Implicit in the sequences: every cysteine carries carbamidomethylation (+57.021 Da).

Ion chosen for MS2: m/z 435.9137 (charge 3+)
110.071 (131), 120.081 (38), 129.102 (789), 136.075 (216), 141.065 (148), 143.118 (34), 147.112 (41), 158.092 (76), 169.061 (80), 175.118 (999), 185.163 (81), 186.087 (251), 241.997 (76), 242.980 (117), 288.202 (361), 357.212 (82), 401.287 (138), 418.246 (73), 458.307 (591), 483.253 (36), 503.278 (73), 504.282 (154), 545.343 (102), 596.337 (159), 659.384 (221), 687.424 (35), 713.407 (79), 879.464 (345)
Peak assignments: 175.118 = y1 +R, 288.202 = y2 +L, 401.287 = y3 +L, 458.307 = y4 +G, 545.343 = y5 +S, 659.384 = y7 +GG, 879.464 = y9 +GY, 504.282 = y10^2 +K, 186.087 = b2 +AN, 169.061 = b2-NH3, 158.092 = a2, 136.075 = imm Y
Candidate: ANLKGYGGSGLLR
Estimated probability: 99%
Modifications: none | Chemical formula: C57H96N18O17 | Calculated mass: 1304.7201 Da | Intensity explained: 64% | Bonds covered: 9 of 12 | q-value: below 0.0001 | Protein: Protein translocase subunit SecY (secY, Q88QL5)

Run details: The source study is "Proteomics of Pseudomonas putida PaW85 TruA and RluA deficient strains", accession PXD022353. Source species: Pseudomonas putida KT2440. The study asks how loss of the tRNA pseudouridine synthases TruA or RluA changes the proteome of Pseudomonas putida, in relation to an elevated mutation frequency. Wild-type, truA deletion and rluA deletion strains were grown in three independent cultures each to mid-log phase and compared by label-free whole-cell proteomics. Experimental condition: strain: PaW85 (KT2440 isogenic); material: whole cells; genotype: rluA deletion; medium: M9 glucose + casamino acids; time: mid-log phase. Proteins were subjected to digestion with trypsin. Instrument for these spectra: LTQ Orbitrap XL.